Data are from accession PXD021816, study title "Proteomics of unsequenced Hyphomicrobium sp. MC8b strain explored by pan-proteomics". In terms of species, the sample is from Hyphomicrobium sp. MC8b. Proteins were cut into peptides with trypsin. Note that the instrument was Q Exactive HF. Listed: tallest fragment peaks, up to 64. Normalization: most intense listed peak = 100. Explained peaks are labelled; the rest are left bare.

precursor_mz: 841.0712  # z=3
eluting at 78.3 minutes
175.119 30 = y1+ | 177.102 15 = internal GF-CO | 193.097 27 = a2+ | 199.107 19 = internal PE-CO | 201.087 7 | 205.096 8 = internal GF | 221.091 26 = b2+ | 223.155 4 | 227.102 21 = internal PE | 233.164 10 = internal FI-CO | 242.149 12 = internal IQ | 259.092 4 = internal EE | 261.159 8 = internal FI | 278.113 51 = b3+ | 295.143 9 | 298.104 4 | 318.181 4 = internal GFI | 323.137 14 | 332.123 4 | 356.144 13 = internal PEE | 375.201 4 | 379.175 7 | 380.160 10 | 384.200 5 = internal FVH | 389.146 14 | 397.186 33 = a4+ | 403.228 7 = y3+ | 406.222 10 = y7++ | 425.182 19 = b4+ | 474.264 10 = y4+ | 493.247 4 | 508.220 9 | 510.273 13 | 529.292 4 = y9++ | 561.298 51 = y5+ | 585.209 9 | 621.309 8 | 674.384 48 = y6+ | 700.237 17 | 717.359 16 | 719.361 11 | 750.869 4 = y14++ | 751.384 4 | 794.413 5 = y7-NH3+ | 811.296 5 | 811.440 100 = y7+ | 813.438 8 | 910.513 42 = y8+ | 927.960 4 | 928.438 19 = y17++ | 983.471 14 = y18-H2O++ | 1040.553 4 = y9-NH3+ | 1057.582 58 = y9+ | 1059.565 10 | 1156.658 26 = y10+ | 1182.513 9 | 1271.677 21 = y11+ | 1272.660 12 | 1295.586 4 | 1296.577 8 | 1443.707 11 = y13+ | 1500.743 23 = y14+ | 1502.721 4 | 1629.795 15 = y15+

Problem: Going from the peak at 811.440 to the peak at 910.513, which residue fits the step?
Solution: A gap of 99.073 fits valine (V), residue mass 99.068.

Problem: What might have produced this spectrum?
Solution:
1. GYGFIQPEEGGN[Deamidated]DVFVHISAVER 95%

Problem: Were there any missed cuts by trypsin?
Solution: No missed sites.

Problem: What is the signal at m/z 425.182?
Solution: m/z 425.182 is b4+: the first 4 residues (GYGF), charge 1+.

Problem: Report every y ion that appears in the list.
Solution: y1, y3, y4, y5, y6, y7, y8, y9, y10, y11, y13, y14, y15 and y17.